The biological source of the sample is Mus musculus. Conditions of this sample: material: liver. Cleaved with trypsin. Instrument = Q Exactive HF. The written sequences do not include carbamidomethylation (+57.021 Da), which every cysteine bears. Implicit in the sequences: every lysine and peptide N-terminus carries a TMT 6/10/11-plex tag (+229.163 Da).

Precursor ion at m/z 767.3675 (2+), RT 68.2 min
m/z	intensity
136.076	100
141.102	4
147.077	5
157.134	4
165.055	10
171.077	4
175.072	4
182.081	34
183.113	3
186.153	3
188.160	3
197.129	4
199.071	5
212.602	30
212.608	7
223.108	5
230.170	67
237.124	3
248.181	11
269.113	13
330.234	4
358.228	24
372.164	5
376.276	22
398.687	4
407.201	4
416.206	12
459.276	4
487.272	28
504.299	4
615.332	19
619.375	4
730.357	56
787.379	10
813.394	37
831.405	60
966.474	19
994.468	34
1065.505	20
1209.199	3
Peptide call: QEQDTYALSSY
Confidence in the match: 99%
Mods: only the fixed ones
Chemical formula: C64[13C]4H101N14[15N]O25
Mass error: +0.4 ppm
Explained intensity: 76%
Bond coverage: 9 of 10
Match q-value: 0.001
Neutral mass: 1532.720 Da
Peptide ends: one end was not made by the enzyme
Order not shown by the fragments: L8-S9
Ion assignments:
- imm. Y, 136.076
- int(SS-CO), 147.077
- int(SS), 175.072
- y1, 182.081
- cleaved tag, 230.170
- y2, 269.113
- a1, 330.234
- b1, 358.228
- a2, 459.276
- b2, 487.272
- b3, 615.332
- b4, 730.357
- b5-H2O, 813.394
- b5, 831.405
- a6, 966.474
- b6, 994.468
- b7, 1065.505